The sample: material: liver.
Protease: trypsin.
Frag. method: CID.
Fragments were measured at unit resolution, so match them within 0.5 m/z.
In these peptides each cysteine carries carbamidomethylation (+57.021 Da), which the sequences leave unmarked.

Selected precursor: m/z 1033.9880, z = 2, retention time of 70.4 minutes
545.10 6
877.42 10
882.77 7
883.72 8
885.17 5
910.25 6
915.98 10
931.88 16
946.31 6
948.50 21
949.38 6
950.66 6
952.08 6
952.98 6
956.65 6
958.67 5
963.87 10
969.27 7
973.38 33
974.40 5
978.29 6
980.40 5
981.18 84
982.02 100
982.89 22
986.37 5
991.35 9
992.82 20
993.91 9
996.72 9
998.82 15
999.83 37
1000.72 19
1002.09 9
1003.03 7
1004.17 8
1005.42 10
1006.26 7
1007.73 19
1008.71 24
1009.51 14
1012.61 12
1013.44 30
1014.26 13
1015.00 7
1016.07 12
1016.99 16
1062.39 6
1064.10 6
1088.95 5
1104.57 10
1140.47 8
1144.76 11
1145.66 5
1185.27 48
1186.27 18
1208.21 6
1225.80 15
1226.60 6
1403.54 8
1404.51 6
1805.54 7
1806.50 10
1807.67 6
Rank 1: no confident match
Neutral mass: 2065.961 Da